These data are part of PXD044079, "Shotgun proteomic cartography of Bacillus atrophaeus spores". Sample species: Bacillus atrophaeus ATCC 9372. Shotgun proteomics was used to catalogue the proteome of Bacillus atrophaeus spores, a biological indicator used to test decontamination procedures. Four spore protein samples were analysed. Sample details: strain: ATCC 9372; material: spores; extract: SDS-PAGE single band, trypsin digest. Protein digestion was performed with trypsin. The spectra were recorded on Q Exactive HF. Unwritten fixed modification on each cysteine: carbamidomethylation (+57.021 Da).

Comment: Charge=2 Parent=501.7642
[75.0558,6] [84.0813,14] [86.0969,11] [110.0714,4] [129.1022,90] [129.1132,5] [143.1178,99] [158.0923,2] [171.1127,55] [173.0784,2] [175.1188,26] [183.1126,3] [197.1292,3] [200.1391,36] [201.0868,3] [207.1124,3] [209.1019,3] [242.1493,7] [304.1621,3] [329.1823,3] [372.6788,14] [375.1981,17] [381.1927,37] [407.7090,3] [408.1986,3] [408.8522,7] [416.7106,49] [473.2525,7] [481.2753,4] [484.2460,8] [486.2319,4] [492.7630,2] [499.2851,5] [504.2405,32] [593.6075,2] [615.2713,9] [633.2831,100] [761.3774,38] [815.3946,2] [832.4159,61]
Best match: GIAKEEAER [99%]
Calculated mass: 1001.5142 Da | Intensity explained: 83% | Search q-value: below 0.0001 | Source protein: FeS assembly protein SufD (BATR1942_14265, A0ABM5M137) | Species: Bacillus atrophaeus
Peak assignments:
  633.2831 y5
  143.1178 a2
  832.4159 y7
  171.1127 b2
  416.7106 y7²⁺
  761.3774 y6
  381.1927 y6²⁺
  200.1391 internal AK
  504.2405 y4
  175.1188 y1
  375.1981 y3
  84.0813 imm(K-NH3)
  372.6788 y6-NH3²⁺
  86.0969 imm(L/I)
  615.2713 y5-H2O
  242.1493 b3
  473.2525 y8²⁺
  129.1132 imm(R)
  499.2851 b5
  481.2753 b5-H2O
  486.2319 y4-H2O
  408.1986 y7-NH3²⁺
  329.1823 internal AKE
  201.0868 internal EA
  407.7090 y7-H2O²⁺
  304.1621 y2
  158.0923 y1-NH3
  815.3946 y7-NH3
  492.7630 p-H2O²⁺